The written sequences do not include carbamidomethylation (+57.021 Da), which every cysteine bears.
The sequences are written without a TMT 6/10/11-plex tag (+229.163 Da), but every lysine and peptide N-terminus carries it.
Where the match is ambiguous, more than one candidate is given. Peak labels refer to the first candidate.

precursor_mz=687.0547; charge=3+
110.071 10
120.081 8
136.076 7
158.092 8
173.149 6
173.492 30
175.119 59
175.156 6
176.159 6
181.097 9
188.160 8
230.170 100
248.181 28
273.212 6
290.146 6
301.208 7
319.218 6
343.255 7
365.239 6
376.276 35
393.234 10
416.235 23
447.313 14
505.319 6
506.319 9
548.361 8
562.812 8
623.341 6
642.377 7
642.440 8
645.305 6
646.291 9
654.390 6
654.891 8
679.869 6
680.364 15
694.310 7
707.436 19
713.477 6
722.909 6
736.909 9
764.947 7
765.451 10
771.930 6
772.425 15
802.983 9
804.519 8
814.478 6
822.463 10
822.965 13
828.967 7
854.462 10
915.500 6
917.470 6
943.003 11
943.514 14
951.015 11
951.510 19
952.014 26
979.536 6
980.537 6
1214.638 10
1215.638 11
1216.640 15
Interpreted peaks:
  175.119 y1
  814.478 y7
  943.514 y8
  707.436 y10++
  764.947 y11++
  822.463 y12++
  301.208 b1
  416.235 b2
  646.291 b4
  623.341 b7++
  680.364 b8++
  736.909 b9++
  772.425 b10++
  828.967 b11++
  158.092 y1-NH3
  642.377 y9-NH3++
  273.212 a1
  230.170 tag ion
  765.451 y11++ 13C
  822.965 y12++ 13C
Peptide call: AN[Deamidated]DDLKENIAIVER
Conf.: near certain
Formula: C83[13C]8H153N21[15N]2O30 | Calculated monoisotopic mass: 2058.1363 Da | Precursor mass error: +2.9 ppm | Measured neutral mass: 2058.142 Da

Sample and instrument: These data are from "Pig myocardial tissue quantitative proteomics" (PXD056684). Species of origin: Sus scrofa domesticus. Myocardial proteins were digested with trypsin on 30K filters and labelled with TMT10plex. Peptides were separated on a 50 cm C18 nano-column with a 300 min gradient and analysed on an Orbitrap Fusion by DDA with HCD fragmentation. Sample details: strain: Large White; material: myocardial tissue. Peptides were generated by digestion with trypsin. Instrument: Orbitrap Fusion, HCD.